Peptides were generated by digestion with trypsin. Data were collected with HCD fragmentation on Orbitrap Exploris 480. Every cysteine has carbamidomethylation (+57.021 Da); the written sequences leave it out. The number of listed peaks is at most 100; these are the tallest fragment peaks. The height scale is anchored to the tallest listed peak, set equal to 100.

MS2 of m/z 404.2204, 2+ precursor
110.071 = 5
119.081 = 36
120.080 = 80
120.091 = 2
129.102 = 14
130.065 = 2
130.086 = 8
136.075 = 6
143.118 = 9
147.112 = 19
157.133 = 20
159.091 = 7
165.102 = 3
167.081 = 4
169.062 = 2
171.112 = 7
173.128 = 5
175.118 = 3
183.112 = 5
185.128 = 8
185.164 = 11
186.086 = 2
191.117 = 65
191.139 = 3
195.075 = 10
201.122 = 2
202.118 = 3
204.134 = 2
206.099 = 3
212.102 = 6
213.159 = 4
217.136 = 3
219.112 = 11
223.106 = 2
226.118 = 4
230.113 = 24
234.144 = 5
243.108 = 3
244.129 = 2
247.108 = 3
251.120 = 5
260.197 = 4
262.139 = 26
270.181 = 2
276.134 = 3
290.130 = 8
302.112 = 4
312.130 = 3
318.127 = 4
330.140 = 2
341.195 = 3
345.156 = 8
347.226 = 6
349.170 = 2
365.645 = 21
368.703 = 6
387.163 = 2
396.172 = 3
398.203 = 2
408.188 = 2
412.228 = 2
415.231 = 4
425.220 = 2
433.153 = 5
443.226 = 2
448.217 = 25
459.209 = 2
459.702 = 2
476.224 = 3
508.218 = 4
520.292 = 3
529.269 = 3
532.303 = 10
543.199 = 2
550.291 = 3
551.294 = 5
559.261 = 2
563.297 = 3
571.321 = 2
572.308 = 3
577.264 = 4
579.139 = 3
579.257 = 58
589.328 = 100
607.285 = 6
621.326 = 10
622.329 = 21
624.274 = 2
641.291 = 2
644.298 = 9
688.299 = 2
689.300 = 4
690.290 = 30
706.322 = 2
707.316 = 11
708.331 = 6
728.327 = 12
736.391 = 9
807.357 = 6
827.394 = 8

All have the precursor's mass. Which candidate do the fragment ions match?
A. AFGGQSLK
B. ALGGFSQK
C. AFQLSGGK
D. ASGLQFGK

Selected: A, AFGGQSLK. The b and y ion matches total 9 for A, 4 for B, 6 for C and 4 for D.

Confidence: 99%
What each peak is: 120.08: Imm-F; 129.10: y1-H2O+; 130.09: y1-NH3+; 147.11: y1+; 191.12: a2+; 219.11: b2+; 243.11: internal GGQ; 260.20: y2+; 276.13: b3+; 330.14: internal GGQS; 347.23: y3+; 368.70: y7++; 532.30: y5+; 571.32: y6-H2O+; 572.31: y6-NH3+; 589.33: y6+; 644.30: b7-NH3+; 736.39: y7+
Probably mixed in: VAVIVSNDHAGK, charge 3, m/z 403.89; its peaks: 171.11: b2+; 204.13: y2+; 270.18: b3+; 412.23: y4+; 728.33: y7+; 827.39: y8+